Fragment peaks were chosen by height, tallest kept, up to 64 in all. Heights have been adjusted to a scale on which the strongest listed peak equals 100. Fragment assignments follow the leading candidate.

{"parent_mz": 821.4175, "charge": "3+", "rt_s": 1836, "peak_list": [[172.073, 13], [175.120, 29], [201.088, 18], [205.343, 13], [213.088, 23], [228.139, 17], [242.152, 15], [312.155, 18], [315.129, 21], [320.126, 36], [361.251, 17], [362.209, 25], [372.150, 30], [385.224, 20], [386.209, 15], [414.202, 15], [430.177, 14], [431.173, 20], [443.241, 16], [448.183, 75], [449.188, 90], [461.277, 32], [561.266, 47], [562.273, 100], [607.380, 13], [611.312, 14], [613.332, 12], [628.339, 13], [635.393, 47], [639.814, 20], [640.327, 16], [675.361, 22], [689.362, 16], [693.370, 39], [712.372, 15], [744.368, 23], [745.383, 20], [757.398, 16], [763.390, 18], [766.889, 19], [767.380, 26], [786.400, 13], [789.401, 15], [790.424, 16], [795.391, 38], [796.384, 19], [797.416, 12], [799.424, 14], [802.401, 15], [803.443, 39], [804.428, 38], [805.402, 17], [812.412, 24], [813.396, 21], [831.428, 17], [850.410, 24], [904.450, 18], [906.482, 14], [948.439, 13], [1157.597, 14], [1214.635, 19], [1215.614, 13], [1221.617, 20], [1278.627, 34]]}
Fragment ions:
| m/z | ion |
|---|---|
| 795.391 | y13^2 |
| 1278.627 | y10 |
| 315.129 | b4 |
| 639.814 | y10^2 |
| 385.224 | y3 |
| 1214.635 | y10-CH4SO |
| 763.390 | y13-CH4SO^2 |
| 904.450 | y15^2 |
| 689.362 | y11^2 |
| 414.202 | b5 |
| 802.401 | b8 |
| 906.482 | y7 |
| 786.400 | y13-H2O^2 |
| 613.332 | y5 |
Leading candidate: GGAEVQIFAPDVPQM(+15.99)H(+57.02)VIDHTK (confidence 35%)
Precursor neutral mass: 2461.231 Da

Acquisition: Organism(s): Homo sapiens. Experimental condition: material: kidney biopsy, formalin-fixed paraffin-embedded; clinical group: focal segmental glomerulosclerosis (children). Digestion enzyme: trypsin. Spectra were recorded on Q Exactive HF using HCD fragmentation.